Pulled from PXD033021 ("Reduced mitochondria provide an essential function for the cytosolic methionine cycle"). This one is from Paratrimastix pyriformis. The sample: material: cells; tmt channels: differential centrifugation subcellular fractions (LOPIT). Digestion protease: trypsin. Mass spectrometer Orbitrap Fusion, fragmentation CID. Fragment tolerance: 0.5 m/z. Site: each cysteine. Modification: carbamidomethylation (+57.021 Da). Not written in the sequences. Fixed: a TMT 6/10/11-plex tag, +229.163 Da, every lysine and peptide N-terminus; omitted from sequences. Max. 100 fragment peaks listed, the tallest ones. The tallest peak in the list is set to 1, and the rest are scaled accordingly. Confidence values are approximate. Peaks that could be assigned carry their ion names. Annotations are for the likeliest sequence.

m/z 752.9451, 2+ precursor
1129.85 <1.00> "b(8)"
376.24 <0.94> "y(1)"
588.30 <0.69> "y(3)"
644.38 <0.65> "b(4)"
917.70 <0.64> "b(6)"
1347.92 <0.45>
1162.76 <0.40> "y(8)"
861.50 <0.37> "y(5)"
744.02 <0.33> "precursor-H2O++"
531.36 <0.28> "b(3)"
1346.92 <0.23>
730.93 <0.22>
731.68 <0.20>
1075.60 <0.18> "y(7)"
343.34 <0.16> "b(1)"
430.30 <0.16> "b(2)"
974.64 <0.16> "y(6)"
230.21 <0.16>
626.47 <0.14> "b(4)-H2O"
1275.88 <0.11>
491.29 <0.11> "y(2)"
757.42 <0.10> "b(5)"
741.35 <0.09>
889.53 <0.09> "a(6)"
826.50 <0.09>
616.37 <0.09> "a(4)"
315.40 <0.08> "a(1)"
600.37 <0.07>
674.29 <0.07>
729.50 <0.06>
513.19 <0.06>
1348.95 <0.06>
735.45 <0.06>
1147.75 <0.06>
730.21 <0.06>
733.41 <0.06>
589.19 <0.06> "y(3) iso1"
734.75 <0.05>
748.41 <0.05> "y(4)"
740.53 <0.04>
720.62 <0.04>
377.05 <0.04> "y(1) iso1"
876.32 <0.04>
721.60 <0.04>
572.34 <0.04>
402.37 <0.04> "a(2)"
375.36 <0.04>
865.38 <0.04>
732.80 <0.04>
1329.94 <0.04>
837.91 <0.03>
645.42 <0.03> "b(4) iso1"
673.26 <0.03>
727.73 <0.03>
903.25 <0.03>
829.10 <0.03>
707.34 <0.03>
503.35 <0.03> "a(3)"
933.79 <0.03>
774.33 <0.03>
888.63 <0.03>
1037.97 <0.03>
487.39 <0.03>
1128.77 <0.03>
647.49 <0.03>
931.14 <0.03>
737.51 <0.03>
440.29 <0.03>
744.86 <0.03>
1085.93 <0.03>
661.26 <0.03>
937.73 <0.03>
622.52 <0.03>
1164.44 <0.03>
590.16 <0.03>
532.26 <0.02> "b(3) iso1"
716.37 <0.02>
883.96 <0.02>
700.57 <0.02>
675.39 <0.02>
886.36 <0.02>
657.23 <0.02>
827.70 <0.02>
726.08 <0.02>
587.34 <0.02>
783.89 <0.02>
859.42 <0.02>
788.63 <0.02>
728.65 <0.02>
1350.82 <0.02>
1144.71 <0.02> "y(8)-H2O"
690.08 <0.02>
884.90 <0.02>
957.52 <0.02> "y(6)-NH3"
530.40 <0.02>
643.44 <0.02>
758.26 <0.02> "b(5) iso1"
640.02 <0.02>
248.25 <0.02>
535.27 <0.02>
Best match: LSTLLCPDK 99%
Molecular formula: C61[13C]8H119N13[15N]2O19S | Theoretical neutral mass: 1503.8736 Da | Precursor mass error: +1.3 ppm | Bond coverage: 8 of 8 | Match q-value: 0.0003 | Neutral mass: 1503.876 Da | Order taken from the database: none